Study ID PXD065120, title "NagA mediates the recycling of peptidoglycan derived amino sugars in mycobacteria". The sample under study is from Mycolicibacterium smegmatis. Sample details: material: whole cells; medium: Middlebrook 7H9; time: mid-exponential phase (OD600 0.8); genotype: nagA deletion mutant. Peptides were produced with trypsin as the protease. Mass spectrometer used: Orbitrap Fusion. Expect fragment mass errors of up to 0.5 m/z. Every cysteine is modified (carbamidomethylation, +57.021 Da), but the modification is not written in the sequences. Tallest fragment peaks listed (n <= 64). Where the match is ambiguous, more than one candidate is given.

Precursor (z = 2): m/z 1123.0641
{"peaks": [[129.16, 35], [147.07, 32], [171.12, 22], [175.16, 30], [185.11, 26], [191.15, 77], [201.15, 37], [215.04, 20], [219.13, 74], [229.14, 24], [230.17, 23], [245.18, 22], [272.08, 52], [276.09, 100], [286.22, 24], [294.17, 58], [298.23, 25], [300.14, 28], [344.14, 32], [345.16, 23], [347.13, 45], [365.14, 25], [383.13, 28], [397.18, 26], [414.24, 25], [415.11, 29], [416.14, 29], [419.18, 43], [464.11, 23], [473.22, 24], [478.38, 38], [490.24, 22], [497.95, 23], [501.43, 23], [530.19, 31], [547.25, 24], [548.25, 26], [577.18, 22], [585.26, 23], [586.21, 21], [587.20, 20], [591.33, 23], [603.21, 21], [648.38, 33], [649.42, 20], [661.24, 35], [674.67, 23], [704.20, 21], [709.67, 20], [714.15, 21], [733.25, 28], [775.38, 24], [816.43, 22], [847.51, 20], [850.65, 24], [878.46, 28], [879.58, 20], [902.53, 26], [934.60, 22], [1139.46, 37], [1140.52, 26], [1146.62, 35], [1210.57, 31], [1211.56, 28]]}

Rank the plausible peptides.
* AFGVDPSTFIANFTEGLALM[+15.9949]K: 0.99

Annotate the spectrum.
y1	147.07
y2	294.17
y4	478.38
y5	591.33
y6	648.38
y8	878.46
y10	1139.46
y11	1210.57
b2	219.13
b3	276.09
b5	490.24
b8	775.38
y1-H2O	129.16
b2-H2O	201.15
a2	191.15
y8 iso1	879.58
y10 iso1	1140.52
y11 iso1	1211.56

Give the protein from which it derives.
Luciferase-like domain-containing protein (MSMEG_1475, A0QSG9), residues 129 to 149; the same sequence is also encoded elsewhere (other genes: 1).

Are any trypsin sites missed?
None were missed.

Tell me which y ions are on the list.
y1, y2, y4, y5, y6, y8, y10 and y11.